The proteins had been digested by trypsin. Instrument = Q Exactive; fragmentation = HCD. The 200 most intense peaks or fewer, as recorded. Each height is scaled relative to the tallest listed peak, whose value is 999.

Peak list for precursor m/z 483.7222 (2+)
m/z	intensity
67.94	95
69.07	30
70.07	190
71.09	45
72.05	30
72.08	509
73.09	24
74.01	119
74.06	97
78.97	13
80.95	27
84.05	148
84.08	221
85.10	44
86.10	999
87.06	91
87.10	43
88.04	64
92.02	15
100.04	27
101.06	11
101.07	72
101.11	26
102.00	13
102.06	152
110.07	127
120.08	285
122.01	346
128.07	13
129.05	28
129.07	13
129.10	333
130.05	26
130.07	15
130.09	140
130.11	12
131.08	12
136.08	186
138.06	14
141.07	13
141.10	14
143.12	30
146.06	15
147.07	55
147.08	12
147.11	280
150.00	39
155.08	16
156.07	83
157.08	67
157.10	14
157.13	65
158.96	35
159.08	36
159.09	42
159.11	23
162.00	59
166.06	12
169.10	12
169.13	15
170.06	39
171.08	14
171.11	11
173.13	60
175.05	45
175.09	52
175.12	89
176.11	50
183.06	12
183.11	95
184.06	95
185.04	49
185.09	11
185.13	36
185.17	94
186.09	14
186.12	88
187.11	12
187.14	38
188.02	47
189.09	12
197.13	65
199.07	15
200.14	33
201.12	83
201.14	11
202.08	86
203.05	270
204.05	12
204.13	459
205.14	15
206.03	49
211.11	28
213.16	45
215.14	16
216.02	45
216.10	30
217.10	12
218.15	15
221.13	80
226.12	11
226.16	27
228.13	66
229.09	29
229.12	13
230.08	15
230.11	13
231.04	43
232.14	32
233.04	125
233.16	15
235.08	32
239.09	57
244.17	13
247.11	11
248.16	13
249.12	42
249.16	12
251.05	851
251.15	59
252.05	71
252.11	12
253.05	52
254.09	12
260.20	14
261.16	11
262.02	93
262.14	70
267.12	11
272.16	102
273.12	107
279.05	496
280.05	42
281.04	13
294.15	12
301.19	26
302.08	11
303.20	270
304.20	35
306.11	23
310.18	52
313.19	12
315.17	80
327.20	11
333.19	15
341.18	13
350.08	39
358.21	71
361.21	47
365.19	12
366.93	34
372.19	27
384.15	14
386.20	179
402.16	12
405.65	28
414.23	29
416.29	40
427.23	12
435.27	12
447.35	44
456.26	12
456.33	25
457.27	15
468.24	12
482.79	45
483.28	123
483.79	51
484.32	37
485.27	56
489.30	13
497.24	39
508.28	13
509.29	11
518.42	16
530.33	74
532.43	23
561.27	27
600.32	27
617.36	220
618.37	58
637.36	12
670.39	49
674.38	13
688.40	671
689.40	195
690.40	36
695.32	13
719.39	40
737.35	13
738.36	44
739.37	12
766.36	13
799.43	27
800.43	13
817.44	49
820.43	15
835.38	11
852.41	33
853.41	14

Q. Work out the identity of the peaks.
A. {"147.11": "y1", "204.13": "y2", "303.20": "y3", "416.29": "y4", "530.33": "y5", "617.36": "y6", "688.40": "y7", "817.44": "y8", "279.05": "b2", "350.08": "b3", "129.10": "y1-H2O", "130.09": "y1-NH3", "186.12": "y2-H2O", "187.11": "y2-NH3", "670.39": "y7-H2O", "799.43": "y8-H2O", "122.01": "a1", "251.05": "a2", "131.08": "internal-AS-CO", "141.07": "internal-AS-H2O", "157.10": "internal-VG", "159.08": "internal-AS", "185.17": "internal-IV-CO", "200.14": "internal-NI-CO", "202.08": "internal-SN", "213.16": "internal-IV", "228.13": "internal-NI", "273.12": "internal-ASN", "315.17": "internal-SNI", "327.20": "internal-NIV", "386.20": "internal-ASNI", "402.16": "internal-EASN", "72.08": "immonium V", "84.05": "immonium E-H2O", "84.08": "immonium K-NH3", "86.10": "immonium L/I", "87.06": "immonium N", "101.11": "immonium K", "102.06": "immonium E", "73.09": "immonium V isotope", "87.10": "immonium L/I isotope", "201.14": "internal-NI-CO isotope", "205.14": "y2 isotope", "252.05": "a2 isotope", "280.05": "b2 isotope", "304.20": "y3 isotope", "618.37": "y6 isotope", "689.40": "y7 isotope", "690.40": "y7 2nd isotope", "800.43": "y8-H2O isotope"}

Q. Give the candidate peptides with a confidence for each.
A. C[Methylthio]EASNIVGK
Certainty: confident
Other candidates: none in contention

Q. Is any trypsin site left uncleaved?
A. The peptide contains none.

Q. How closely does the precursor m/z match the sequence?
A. Referenced to the computed m/z of 483.7228, the error is -1.2 ppm.